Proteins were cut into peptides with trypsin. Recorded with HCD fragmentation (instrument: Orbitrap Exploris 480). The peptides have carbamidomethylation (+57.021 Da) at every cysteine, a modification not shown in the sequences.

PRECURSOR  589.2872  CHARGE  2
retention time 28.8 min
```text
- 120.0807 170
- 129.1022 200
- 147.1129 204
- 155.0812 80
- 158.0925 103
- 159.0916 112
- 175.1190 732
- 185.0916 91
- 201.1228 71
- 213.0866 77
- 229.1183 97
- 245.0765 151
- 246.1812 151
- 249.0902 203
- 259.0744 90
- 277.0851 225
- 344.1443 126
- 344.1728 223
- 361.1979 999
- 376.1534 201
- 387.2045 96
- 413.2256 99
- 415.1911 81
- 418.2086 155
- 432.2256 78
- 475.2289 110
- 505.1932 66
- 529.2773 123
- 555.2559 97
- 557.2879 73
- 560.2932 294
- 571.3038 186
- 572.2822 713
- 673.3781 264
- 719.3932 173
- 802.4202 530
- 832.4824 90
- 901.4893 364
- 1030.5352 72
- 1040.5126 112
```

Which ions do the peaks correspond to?
120.0807: imm(F)
158.0925: y1-NH3
175.1190: y1
201.1228: internal EV-CO
213.0866: b2-CH4SO
229.1183: internal EV
249.0902: a2
259.0744: b2-H2O
277.0851: b2
376.1534: b3
413.2256: y3
505.1932: b4
557.2879: precursor-CH4SO^2
560.2932: y4
673.3781: y5
802.4202: y6
901.4893: y7
1030.5352: y8

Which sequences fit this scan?
M(+15.99)EVEIFTHR, 99%